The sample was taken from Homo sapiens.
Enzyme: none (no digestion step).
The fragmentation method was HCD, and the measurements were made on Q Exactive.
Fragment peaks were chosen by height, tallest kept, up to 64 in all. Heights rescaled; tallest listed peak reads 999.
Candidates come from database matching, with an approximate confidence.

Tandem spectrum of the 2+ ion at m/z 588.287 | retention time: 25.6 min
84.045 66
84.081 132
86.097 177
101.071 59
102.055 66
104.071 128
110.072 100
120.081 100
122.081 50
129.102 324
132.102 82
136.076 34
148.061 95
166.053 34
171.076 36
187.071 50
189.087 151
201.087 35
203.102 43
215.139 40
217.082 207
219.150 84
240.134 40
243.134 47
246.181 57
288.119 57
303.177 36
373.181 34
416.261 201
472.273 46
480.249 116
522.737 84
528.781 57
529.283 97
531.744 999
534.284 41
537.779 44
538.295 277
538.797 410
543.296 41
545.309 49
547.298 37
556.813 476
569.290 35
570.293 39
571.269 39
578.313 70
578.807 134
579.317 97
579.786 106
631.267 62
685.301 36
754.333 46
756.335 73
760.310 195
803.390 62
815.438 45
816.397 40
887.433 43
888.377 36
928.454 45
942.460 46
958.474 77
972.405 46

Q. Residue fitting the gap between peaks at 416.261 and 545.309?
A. A residue mass of 129.043, that of glutamate (E), matches the observed gap of 129.048.

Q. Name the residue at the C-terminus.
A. L/I, leucine or isoleucine.

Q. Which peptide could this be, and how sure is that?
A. SEREEEQRL, 99%

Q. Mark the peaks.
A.
- 84.045: immonium E-H2O
- 86.097: immonium L/I
- 101.071: immonium Q
- 102.055: immonium E
- 132.102: y1
- 189.087: a2
- 217.082: b2
- 373.181: b3
- 416.261: y3
- 480.249: y7²⁺
- 522.737: b8²⁺
- 545.309: y4
- 631.267: b5
- 760.310: b6
- 803.390: y6
- 888.377: b7
- 942.460: y7-NH3

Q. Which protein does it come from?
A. Epidermal growth factor receptor substrate 15 (EPS15, P42566), residues 863 to 871.